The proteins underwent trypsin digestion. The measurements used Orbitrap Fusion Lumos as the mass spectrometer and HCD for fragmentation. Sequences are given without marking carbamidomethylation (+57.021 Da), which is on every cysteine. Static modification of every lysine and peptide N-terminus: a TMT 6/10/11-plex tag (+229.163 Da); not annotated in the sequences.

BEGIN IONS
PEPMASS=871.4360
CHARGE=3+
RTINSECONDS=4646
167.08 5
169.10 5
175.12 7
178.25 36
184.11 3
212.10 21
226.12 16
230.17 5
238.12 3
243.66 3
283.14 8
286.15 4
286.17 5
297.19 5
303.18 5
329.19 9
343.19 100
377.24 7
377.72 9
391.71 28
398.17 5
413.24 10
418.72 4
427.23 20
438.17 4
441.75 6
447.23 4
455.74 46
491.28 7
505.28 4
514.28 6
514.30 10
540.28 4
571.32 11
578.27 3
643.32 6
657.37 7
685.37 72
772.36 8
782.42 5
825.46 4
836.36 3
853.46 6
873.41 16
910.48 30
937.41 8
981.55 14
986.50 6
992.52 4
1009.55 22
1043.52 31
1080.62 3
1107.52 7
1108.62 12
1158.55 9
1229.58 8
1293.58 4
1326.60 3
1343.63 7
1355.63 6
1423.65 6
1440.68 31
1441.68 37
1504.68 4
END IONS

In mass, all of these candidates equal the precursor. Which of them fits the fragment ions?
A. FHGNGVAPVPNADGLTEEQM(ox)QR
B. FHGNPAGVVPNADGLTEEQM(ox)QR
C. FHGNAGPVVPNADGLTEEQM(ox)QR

Choice B, FHGNPAGVVPNADGLTEEQM(ox)QR. How many b and y ions does each candidate match? 17 for A, 23 for B and 19 for C.

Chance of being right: 99%
Identified fragments:
- int. PA, 169.10
- y1, 175.12
- int. NP-CO, 184.11
- int. NP, 212.10
- int. PAG, 226.12
- intact tag, 230.17
- int. NPA, 283.14
- y2-NH3, 286.15
- b3++, 286.17
- y2, 303.18
- b4++, 343.19
- b1, 377.24
- b5++, 391.71
- int. PNAD, 398.17
- b6-NH3++, 418.72
- b6++, 427.23
- b7-NH3++, 447.23
- b7++, 455.74
- b8++, 505.28
- y4-CH4SO, 514.28
- b2, 514.30
- b3, 571.32
- y4, 578.27
- y5-CH4SO, 643.32
- a4, 657.37
- b4, 685.37
- y6-CH4SO, 772.36
- b5, 782.42
- a6, 825.46
- y6, 836.36
- b6, 853.46
- y7-CH4SO, 873.41
- b7, 910.48
- y7, 937.41
- a8, 981.55
- y8-CH4SO, 986.50
- b8-NH3, 992.52
- b8, 1009.55
- y9-CH4SO, 1043.52
- a9, 1080.62
- y9, 1107.52
- b9, 1108.62
- y10-CH4SO, 1158.55
- y11-CH4SO, 1229.58
- y11, 1293.58
- y12-CH4SO, 1343.63
- y13-CH4SO, 1440.68
- y13-CH4SO M+1, 1441.68
- y13, 1504.68